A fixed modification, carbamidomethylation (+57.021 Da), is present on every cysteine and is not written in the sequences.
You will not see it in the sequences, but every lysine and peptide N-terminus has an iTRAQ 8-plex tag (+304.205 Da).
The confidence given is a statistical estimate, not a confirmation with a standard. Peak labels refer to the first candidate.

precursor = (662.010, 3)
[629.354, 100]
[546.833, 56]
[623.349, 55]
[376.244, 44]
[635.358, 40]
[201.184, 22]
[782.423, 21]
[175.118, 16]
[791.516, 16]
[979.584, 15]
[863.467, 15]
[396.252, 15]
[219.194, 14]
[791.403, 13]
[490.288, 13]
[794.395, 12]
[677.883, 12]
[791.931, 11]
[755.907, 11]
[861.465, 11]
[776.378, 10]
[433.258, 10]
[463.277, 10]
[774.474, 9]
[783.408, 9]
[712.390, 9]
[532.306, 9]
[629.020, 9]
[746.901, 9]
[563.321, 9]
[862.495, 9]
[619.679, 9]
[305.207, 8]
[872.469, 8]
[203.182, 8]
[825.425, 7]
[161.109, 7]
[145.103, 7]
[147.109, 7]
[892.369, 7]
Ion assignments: y1 +R (175.118) | y4 +PSK (791.516) | y4++ (396.252) | y6 +ST (979.584) | y6++ (490.288) | y7++ +I (546.833) | y9++ +FD (677.883) | b1 +A (376.244) | b2 +S (463.277) | b5 +S[+79.9663]FD (892.369) | y4-NH3 (774.474) | y10-H3PO4++ (712.390) | y11-H3PO4++ (755.907) | b3-H3PO4 (532.306) | b5-H3PO4 (794.395) | parent-H3PO4+++ (629.354) | intact tag (305.207)
Suggested sequence: ASS[+79.9663]FDISTPSKR
Confidence: 0.90
Not ruled out: none found
Chemical formula: C69[13C]14H139N22[15N]2O29P
Matched intensity: 53%
Backbone bonds with an ion: 7 of 11
Measured neutral mass: 1983.008 Da
Order not fixed by the main ion series: F4-D5, S7-T8, P9-K11

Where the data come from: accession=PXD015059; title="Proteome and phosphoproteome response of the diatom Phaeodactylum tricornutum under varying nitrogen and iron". Sampled organism(s): Phaeodactylum tricornutum. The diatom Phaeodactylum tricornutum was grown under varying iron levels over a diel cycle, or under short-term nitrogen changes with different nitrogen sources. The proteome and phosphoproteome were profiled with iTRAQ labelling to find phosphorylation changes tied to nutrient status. Experimental condition: material: cells; fraction: fraction 2. Tandem mass spectra were obtained on LTQ Orbitrap Velos.